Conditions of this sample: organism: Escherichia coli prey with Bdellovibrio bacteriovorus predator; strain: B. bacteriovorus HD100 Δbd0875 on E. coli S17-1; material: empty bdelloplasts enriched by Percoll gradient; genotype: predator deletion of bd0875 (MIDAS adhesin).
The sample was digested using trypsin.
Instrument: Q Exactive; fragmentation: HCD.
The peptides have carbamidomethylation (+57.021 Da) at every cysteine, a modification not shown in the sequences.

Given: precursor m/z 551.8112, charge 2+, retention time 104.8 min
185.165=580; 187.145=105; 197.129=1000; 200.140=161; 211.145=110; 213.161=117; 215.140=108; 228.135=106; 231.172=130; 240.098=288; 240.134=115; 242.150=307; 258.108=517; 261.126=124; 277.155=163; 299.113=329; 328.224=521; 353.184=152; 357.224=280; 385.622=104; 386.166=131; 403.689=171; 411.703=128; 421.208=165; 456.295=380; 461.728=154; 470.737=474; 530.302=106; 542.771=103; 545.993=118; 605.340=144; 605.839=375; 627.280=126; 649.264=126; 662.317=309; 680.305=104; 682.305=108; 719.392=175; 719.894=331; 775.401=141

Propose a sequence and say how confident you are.
GAEQIYIPVL
Reliability: 0.99

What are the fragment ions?
231.172 (y2) | 328.224 (y3) | 258.108 (b3) | 386.166 (b4) | 662.317 (b6) | 775.401 (b7) | 213.161 (y2-H2O) | 240.098 (b3-H2O)

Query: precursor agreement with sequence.
We calculate m/z 551.8108, so the error is +0.8 ppm.

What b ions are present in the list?
b3, b4, b6 and b7.

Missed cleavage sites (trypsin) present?
No missed cleavages.

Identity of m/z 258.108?
The annotation at m/z 258.108 is b3, which stands for the first 3 residues (GAE), charge 1+.